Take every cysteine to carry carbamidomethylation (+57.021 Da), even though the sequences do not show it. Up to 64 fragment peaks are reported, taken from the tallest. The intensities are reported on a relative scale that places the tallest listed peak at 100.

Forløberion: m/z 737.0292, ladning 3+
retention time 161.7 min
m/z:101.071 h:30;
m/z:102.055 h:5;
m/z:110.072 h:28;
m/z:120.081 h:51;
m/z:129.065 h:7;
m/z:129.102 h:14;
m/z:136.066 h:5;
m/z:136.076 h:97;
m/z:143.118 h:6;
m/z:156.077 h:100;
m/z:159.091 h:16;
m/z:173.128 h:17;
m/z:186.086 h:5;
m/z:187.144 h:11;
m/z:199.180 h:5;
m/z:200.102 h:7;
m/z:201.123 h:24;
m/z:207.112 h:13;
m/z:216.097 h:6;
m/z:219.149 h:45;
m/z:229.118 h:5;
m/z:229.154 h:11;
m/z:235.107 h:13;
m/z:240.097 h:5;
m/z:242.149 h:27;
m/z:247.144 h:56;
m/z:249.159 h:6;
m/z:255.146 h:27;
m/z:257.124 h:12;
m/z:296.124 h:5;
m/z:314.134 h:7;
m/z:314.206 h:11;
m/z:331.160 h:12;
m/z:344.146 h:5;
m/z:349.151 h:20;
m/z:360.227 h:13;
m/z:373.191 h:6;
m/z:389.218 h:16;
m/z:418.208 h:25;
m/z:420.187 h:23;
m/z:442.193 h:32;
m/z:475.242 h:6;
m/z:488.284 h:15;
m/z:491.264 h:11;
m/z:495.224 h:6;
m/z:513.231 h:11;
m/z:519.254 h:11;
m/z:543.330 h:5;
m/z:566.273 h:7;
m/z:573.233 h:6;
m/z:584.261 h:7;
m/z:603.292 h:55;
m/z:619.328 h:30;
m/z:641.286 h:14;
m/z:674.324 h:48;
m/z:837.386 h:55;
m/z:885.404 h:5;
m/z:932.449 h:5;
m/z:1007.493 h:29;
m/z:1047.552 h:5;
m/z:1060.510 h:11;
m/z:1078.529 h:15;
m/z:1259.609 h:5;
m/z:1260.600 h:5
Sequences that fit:
- VFLQMPSEQAAGLYAGQYVH, almost certain
Modified residues: none
Chemical formula: C101H149N25O29S
Calculated mass: 2208.0674 Da
Error: -0.7 ppm
Matched intensity: 80%
Bond coverage: 15 of 19
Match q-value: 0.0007
Protein's organism: Homo sapiens
Identified fragments: 101.071 = Imm-Q, 102.055 = Imm-E, 110.072 = Imm-H, 120.081 = Imm-F, 129.065 = internal AG, 136.076 = Imm-Y, 156.077 = y1, 186.086 = internal GQ, 200.102 = internal QA, 207.112 = internal YA-CO, 219.149 = a2, 235.107 = internal YA, 242.149 = internal LQ, 247.144 = b2, 255.146 = y2, 257.124 = internal AGQ, 296.124 = internal PSE-H2O, 314.134 = internal PSE, 349.151 = internal GQY, 360.227 = b3, 373.191 = internal LQM, 389.218 = internal FLQ, 418.208 = y3, 420.187 = internal YAGQ, 442.193 = internal PSEQ, 488.284 = b4, 513.231 = internal PSEQA, 603.292 = y5, 619.328 = b5, 674.324 = y6, 837.386 = y7, 932.449 = b8, 1007.493 = y9, 1060.510 = b9, 1078.529 = y10, 1259.609 = b12, 1260.600 = y12-NH3

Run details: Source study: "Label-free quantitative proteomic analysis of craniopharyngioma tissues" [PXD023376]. Derived from Homo sapiens. Conditions of this sample: material: tumor tissue; clinical group: adamantinomatous craniopharyngioma. Digested with trypsin. How were the spectra acquired? On Q Exactive Plus, using HCD.